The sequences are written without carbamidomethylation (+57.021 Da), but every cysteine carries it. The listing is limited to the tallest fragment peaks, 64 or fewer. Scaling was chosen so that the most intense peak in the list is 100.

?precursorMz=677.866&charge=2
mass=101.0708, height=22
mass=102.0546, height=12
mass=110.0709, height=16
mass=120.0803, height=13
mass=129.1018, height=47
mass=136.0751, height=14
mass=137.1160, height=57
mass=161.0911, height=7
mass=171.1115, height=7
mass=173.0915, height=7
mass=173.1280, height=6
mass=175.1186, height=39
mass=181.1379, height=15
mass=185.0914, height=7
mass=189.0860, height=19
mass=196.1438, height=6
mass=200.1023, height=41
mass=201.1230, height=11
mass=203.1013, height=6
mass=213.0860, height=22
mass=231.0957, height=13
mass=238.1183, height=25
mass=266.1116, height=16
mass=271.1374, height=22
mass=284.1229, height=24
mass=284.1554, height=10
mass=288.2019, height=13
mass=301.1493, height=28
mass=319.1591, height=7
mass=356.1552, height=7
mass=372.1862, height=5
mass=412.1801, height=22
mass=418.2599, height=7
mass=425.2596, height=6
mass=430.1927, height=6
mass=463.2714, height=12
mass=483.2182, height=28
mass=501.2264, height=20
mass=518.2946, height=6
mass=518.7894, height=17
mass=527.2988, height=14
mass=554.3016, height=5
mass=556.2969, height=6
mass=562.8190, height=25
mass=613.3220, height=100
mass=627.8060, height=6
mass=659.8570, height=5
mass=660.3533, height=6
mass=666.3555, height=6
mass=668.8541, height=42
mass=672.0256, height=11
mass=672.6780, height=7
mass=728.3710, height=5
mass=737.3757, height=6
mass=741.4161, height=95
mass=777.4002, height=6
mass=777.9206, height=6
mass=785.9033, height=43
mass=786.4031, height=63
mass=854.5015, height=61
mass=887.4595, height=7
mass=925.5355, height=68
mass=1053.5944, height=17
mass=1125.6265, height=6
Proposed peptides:
#1 ETAQAIKGMHIR	very strong
Modifications: none | Molecular formula: C57H99N19O17S | Calculated monoisotopic mass: 1353.7187 Da | Cleavages seen: 10 of 11 | Protein: Large ribosomal subunit protein uL22 (RPL17, P18621) | Location: 31-42 | Protein's organism: Homo sapiens
Peak identities:
ion	m/z
imm Q	101.0708
a1	102.0546
imm H	110.0709
int. TA	173.0915
y1	175.1186
int. AQ	200.1023
a2	203.1013
b2-H2O	213.0860
b2	231.0957
int. AQA	271.1374
b3-H2O	284.1229
y2	288.2019
int. TAQ	301.1493
int. TAQA	372.1862
b4-H2O	412.1801
y3	425.2596
b4	430.1927
y8(2+)	463.2714
b5-H2O	483.2182
b5	501.2264
y9-NH3(2+)	518.7894
y9(2+)	527.2988
y10-NH3(2+)	554.3016
y4	556.2969
y10(2+)	562.8190
y5	613.3220
precursor-H2O(2+)	668.8541
y6	741.4161
y7	854.5015
y8	925.5355
y9	1053.5944

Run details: The sample was sourced from Homo sapiens. Proteolysis was carried out with trypsin. The fragmentation method was HCD.